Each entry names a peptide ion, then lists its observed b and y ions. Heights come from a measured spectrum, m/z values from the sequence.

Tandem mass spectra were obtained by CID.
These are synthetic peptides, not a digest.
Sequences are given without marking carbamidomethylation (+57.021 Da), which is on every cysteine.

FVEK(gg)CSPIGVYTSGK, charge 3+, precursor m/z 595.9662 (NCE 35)
247.144   25% "b2"
291.166   2% "y3"
327.676   1% "y6++"
356.187   2% "y7++"
376.187   7% "b3"
389.681   2% "b5++"
392.214   7% "y4"
433.197   8% "b6++"
461.256   59% "y9++"
481.724   10% "b7++"
504.772   18% "y10++"
538.266   44% "b8++"
555.277   33% "y5"
566.776   10% "b9++"
584.787   16% "y11++"
616.311   6% "b10++"
618.325   9% "b4"
654.346   14% "y6"
697.842   3% "b11++"
705.856   26% "y12++"
711.367   91% "y7"
748.366   3% "b12++"
770.377   100% "y13++"
778.355   8% "b5"
791.882   1% "b13++"
820.393   10% "b14++"
824.451   9% "y8"
865.387   21% "b6"
921.504   17% "y9"
1008.536   3% "y10"
1075.524   1% "b8"

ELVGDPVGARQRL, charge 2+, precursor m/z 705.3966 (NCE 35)
448.775   100% "y8++"
497.769   2% "b10++"
514.251   1% "b5"
572.363   1% "y4"
584.333   1% "y11++"
639.849   8% "b12++"
640.875   8% "y12++"
896.542   2% "y8"
994.532   1% "b10"

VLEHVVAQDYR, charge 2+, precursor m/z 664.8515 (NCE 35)
213.160   2% "b2"
338.182   100% "y2"
339.203   13% "b6++"
453.209   5% "y3"
479.261   17% "b4"
494.254   34% "y8++"
558.775   19% "y9++"
577.796   1% "b10++"
578.330   51% "b5"
581.268   12% "y4"
615.317   11% "y10++"
652.305   30% "y5"
677.398   20% "b6"
748.435   12% "b7"
751.373   97% "y6"
850.442   45% "y7"
876.494   8% "b8"
987.501   15% "y8"
991.521   96% "b9"
1116.543   8% "y9"
1154.584   2% "b10"

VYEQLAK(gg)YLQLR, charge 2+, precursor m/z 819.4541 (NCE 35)
263.139   5% "b2"
288.203   16% "y2"
392.182   6% "b3"
416.262   52% "y3"
467.777   2% "y6++"
503.296   3% "y7++"
520.240   12% "b4"
529.346   46% "y4"
555.285   3% "b8++"
559.838   3% "y8++"
623.867   7% "y9++"
633.324   24% "b5"
688.388   26% "y10++"
692.409   100% "y5"
704.361   28% "b6"
732.398   2% "b11++"
769.920   17% "y11++"
934.547   67% "y6"
946.499   43% "b7"
1005.584   94% "y7"
1109.563   20% "b8"
1118.668   31% "y8"
1222.647   38% "b9"
1246.727   13% "y9"
1350.705   22% "b10"
1375.769   5% "y10"
1463.789   20% "b11"

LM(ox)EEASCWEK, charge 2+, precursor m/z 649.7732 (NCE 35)
261.127   16% "b2"
276.155   2% "y2"
390.169   9% "b3"
390.671   1% "y6++"
455.192   2% "y7++"
462.235   6% "y3"
519.212   12% "b4"
519.714   3% "y8++"
590.249   8% "b5"
593.231   24% "y9++"
622.265   11% "y4"
677.281   1% "b6"
709.297   32% "y5"
780.334   29% "y6"
837.312   3% "b7"
909.377   21% "y7"
1023.391   2% "b8"
1038.420   100% "y8"
1152.434   7% "b9"
1185.455   2% "y9"

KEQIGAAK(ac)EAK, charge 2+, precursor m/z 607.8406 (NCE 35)
218.150   12% "y2"
258.145   11% "b2"
347.193   4% "y3"
386.203   5% "b3"
415.243   2% "y8++"
434.748   1% "b8++"
499.287   20% "b4"
517.298   13% "y4"
534.788   2% "b10++"
543.793   2% "y10++"
556.309   3% "b5"
588.335   23% "y5"
627.346   7% "b6"
659.372   14% "y6"
698.383   8% "b7"
716.394   100% "y7"
829.478   43% "y8"
868.489   9% "b8"
957.536   38% "y9"
997.531   34% "b9"
1068.568   21% "b10"
1086.579   61% "y10"

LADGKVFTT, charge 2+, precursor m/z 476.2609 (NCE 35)
221.113   2% "y2"
357.177   4% "b4"
368.182   13% "y3"
416.732   4% "b8++"
467.250   100% "y4"
485.272   1% "b5"
584.340   25% "b6"
595.345   4% "y5"
767.393   3% "y7"
832.456   15% "b8"

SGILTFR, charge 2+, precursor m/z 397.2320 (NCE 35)
145.061   2% "b2"
175.119   2% "y1"
258.145   40% "b3"
322.187   10% "y2"
325.205   20% "y5++"
371.229   24% "b4"
423.235   47% "y3"
472.277   6% "b5"
536.319   100% "y4"
619.345   1% "b6"
649.403   8% "y5"

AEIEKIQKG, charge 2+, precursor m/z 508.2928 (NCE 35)
201.087   28% "b2"
204.134   11% "y2"
286.158   2% "b5++"
314.171   13% "b3"
332.193   3% "y3"
342.700   1% "b6++"
351.711   2% "y6++"
406.729   2% "b7++"
408.253   100% "y7++"
443.214   10% "b4"
445.277   13% "y4"
470.777   15% "b8++"
472.774   17% "y8++"
571.309   5% "b5"
573.372   28% "y5"
684.393   15% "b6"
702.414   39% "y6"
812.451   30% "b7"
815.499   48% "y7"

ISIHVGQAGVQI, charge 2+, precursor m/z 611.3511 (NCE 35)
260.160   22% "y2"
416.250   5% "y4"
432.240   3% "b9++"
451.266   8% "b4"
481.775   8% "b10++"
487.287   14% "y5"
511.293   5% "y10++"
545.804   100% "b11++"
550.335   5% "b5"
554.809   8% "y11++"
672.367   8% "y7"
735.415   11% "b7"
771.436   5% "y8"
806.452   16% "b8"
863.473   11% "b9"
908.495   5% "y9"
962.542   62% "b10"
1090.600   3% "b11"

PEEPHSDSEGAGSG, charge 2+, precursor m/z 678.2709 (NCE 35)
220.093   5% "y3"
227.103   22% "b2"
291.130   2% "y4"
348.151   9% "y5"
356.145   62% "b3"
396.662   2% "b7++"
440.178   3% "b8++"
453.198   1% "b4"
477.194   5% "y6"
504.699   7% "b9++"
533.210   22% "b10++"
564.226   28% "y7"
565.223   5% "y12++"
568.728   44% "b11++"
590.257   56% "b5"
597.239   67% "b12++"
629.745   15% "y13++"
640.755   100% "b13++"
766.285   36% "y9"
792.316   73% "b7"
879.348   15% "b8"
903.344   5% "y10"
1000.397   57% "y11"
1008.391   64% "b9"
1065.412   32% "b10"
1129.439   14% "y12"
1136.449   45% "b11"
1193.471   7% "b12"
1258.482   1% "y13"